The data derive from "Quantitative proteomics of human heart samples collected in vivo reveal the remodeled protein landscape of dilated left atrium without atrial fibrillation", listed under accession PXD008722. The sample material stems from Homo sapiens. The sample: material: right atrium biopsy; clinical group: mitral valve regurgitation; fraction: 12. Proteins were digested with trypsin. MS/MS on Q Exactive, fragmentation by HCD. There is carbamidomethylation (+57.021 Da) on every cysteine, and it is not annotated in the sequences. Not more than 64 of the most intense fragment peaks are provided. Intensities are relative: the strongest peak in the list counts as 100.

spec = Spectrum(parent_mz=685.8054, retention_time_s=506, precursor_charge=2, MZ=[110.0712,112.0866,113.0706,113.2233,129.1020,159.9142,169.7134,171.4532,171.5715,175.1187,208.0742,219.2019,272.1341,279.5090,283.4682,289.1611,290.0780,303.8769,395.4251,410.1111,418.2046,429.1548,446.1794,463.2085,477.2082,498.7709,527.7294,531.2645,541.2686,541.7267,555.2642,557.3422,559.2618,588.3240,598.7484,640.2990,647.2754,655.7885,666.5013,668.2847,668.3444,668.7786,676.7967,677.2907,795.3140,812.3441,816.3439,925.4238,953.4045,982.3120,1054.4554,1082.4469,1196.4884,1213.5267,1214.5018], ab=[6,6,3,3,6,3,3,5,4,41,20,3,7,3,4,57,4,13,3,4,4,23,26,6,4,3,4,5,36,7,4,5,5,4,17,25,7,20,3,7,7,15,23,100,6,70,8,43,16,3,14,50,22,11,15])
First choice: CERLPCHENR (secure)
PTMs: only the fixed ones | Elemental formula: C53H87N21O18S2 | Calculated monoisotopic mass: 1369.5979 Da | Intensity explained: 73% | Bond coverage: 7 of 9 | Protein: Isoform C of Fibulin-1 (FBLN1, P23142-4) | Residues: 568-577 | Residues the ladder does not order: C1-E2, P5-C6
Marked peaks: 677.2907 [precursor-NH3(2+)], 812.3441 [y6], 289.1611 [y2], 1082.4469 [b8], 925.4238 [y7], 175.1187 [y1], 541.2686 [y8(2+)], 446.1794 [b3], 429.1548 [b3-NH3], 676.7967 [precursor-H2O(2+)], 1196.4884 [b9], 598.7484 [b9(2+)], 953.4045 [b7], 1054.4554 [a8], 816.3439 [b6], 272.1341 [y2-NH3], 541.7267 [b8(2+)], 110.0712 [Imm-H], 112.0866 [Imm-R-NH3], 795.3140 [y6-NH3], 559.2618 [b4], 418.2046 [y3], 477.2082 [b7(2+)], 555.2642 [y4], 290.0780 [b2]